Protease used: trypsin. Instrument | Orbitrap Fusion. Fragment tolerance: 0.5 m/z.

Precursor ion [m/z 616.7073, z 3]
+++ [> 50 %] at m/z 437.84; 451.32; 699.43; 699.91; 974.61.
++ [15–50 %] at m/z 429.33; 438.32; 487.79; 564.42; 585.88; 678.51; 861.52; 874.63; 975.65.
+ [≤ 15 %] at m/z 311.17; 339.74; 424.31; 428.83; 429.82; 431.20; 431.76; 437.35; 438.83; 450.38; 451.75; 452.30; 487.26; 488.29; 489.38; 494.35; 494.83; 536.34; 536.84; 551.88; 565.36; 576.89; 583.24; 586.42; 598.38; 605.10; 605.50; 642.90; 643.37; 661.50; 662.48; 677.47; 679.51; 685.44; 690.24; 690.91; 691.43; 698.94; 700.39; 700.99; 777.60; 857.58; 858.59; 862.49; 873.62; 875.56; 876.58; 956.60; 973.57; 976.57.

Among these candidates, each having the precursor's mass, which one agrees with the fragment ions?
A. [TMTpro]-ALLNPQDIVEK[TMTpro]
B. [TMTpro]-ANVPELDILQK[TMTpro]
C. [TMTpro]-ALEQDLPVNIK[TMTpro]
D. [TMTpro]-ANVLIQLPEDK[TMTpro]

C: [TMTpro]-ALEQDLPVNIK[TMTpro].

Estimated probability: 99%
Annotation: b5++ = 431.20; y5++ = 437.84; y1 = 451.32; b6++ = 487.79; y6++ = 494.35; b7++ = 536.34; y2 = 564.42; y2 isotope = 565.36; b8++ = 585.88; b9++ = 642.90; y3-NH3 = 661.50; y3-NH3 isotope = 662.48; y3 = 678.51; y3 isotope = 679.51; b10++ = 699.43; y4 = 777.60; b5 = 861.52; b5 isotope = 862.49; y5 = 874.63; y5 isotope = 875.56; b6-H2O = 956.60; b6 = 974.61; b6 isotope = 975.65